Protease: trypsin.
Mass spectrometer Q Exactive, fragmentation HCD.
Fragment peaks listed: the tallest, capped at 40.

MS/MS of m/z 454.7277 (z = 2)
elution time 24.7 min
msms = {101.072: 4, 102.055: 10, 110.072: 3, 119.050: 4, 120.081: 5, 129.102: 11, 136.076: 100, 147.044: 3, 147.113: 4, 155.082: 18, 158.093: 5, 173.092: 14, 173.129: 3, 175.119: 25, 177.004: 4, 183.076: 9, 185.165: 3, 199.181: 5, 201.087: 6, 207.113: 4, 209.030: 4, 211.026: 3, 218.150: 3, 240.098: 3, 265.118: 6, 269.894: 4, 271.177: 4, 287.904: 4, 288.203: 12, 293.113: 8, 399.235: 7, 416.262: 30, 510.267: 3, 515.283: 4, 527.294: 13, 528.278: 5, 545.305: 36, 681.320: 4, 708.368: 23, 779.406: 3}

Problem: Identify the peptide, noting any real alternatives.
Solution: EAYEQLR - 0.99

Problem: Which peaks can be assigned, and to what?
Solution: y_1 = 175.119, y_2 = 288.203, y_3 = 416.262, y_4 = 545.305, y_5 = 708.368, y_6 = 779.406, b_2 = 201.087, y_1-NH3 = 158.093, y_2-NH3 = 271.177, y_3-NH3 = 399.235, y_4-H2O = 527.294, y_4-NH3 = 528.278, b_2-H2O = 183.076, a_1 = 102.055, a_2 = 173.092, internal-YE-CO = 265.118, internal-YE = 293.113, immonium Q = 101.072, immonium Y = 136.076

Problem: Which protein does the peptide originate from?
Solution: Spectrin beta chain (A0A1I8HJ78), residues 655 to 661; the same sequence is also encoded elsewhere (other genes: 10).

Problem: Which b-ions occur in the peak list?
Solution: b2.